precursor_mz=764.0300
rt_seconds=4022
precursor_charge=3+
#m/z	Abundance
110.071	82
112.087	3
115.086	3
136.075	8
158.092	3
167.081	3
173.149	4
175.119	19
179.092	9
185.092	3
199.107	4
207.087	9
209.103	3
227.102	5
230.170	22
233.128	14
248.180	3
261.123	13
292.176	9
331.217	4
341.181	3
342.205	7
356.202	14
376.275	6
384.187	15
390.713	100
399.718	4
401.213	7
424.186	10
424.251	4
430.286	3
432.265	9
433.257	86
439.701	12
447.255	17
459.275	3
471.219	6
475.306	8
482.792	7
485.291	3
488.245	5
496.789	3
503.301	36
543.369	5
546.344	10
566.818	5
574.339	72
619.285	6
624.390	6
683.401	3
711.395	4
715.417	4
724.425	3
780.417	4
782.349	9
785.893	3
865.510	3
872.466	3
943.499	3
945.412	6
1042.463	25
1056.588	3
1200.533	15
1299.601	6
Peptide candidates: {"[TMT6plex]-TTAAHS[Phospho]LVGTPYYMSPER": "99%"}
Modified residues: a TMT 6/10/11-plex tag on the N-terminus and phosphorylation on S6; Explained intensity: 75%; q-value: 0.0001; Precursor neutral mass: 2289.068 Da; Order taken from the database: G9-T10, P16-E17
Interpreted peaks: 175.119 = y1+, 401.213 = y3+, 488.245 = y4+, 619.285 = y5+, 782.349 = y6+, 945.412 = y7+, 1042.463 = y8+, 1200.533 = y10+, 1299.601 = y11+, 331.217 = b1+, 432.265 = b2+, 503.301 = b3+, 574.339 = b4+, 711.395 = b5+, 356.202 = b5++, 439.701 = b6++, 158.092 = y1-NH3+, 384.187 = y3-NH3+, 471.219 = y4-NH3+, 485.291 = b3-H2O+, 780.417 = b6-H3PO4+, 390.713 = b6-H3PO4++, 447.255 = b7-H3PO4++, 496.789 = b8-H3PO4++, 475.306 = a3+, 546.344 = a4+, 683.401 = a5+, 167.081 = int(SP-H2O), 185.092 = int(SP), 199.107 = int(TP), 209.103 = int(AH), 227.102 = int(PE), 233.128 = int(PY-CO), 261.123 = int(PY), 424.186 = int(PYY), 110.071 = imm. H, 112.087 = imm. R-NH3, 136.075 = imm. Y, 230.170 = cleaved tag

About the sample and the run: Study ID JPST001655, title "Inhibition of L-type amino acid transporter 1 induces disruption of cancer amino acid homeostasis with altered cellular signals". Organism: Homo sapiens. The proteins were cleaved with trypsin. Measurements were performed with Q Exactive as the instrument.